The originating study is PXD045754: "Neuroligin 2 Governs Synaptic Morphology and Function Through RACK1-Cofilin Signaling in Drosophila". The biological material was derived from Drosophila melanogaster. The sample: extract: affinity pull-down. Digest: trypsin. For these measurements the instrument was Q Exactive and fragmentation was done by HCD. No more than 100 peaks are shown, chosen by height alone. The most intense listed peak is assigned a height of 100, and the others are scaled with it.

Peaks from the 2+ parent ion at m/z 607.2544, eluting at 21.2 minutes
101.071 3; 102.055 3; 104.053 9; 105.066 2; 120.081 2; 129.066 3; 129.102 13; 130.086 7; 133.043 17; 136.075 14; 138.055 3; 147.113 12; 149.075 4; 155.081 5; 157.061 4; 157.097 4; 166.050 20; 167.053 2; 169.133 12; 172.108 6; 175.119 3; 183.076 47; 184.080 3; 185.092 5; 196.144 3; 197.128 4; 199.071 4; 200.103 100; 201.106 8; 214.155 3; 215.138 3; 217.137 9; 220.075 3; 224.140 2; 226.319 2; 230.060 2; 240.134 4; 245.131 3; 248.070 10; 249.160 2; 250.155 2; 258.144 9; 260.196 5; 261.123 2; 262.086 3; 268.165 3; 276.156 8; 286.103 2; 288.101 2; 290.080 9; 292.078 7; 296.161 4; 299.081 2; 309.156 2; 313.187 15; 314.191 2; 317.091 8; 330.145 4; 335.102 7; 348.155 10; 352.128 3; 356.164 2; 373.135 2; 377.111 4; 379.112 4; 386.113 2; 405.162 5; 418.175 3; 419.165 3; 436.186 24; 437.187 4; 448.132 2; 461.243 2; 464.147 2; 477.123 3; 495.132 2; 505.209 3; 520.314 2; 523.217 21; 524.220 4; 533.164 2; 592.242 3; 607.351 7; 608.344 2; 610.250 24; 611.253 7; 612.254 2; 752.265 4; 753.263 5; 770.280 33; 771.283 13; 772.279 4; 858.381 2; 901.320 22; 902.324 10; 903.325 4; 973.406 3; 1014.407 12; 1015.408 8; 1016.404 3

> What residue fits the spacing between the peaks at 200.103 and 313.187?
Spacing 113.084 -> leucine or isoleucine (L/I), residue mass 113.084.

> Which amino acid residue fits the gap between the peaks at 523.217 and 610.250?
With a residue mass of 87.032, serine (S) matches the gap of 87.033.

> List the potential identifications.
AQLMC(+57.02)SSC(+57.02)EK
How sure: very strong

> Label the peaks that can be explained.
200.103 -> b2, 183.076 -> b2-NH3, 770.280 -> y6, 610.250 -> y5, 436.186 -> y3, 901.320 -> y7, 523.217 -> y4, 133.043 -> imm. C(cam), 313.187 -> b3, 771.283 -> y6 iso1, 129.102 -> y1-H2O, 1014.407 -> y8, 147.113 -> y1, 902.324 -> y7 iso1, 248.070 -> internal C(+57.02)S, 104.053 -> imm. M, 217.137 -> internal LM-CO, 290.080 -> internal C(+57.02)E, 258.144 -> y2-H2O, 317.091 -> internal C(+57.02)SS-H2O, 1015.408 -> y8 iso1, 201.106 -> b2 iso1, 276.156 -> y2, 611.253 -> y5 iso1, 130.086 -> y1-NH3, 335.102 -> internal C(+57.02)SS, 292.078 -> internal MC(+57.02), 172.108 -> a2, 405.162 -> internal LMC(+57.02), 524.220 -> y4 iso1, 296.161 -> b3-NH3, 772.279 -> y6 iso2, 437.187 -> y3 iso1, 377.111 -> internal SC(+57.02)E, 752.265 -> y6-H2O, 379.112 -> internal MC(+57.02)S, 903.325 -> y7 iso2, 184.080 -> b2-NH3 iso1, 245.131 -> internal LM, 505.209 -> y4-H2O, 262.086 -> internal C(+57.02)E-CO, 592.242 -> y5-H2O, 1016.404 -> y8 iso2, 220.075 -> internal C(+57.02)S-CO, 102.055 -> imm. E, 418.175 -> y3-H2O, 101.071 -> imm. Q, 230.060 -> internal C(+57.02)S-H2O, 464.147 -> internal SSC(+57.02)E, 495.132 -> internal C(+57.02)SSC(+57.02), 612.254 -> y5 iso2, 314.191 -> b3 iso1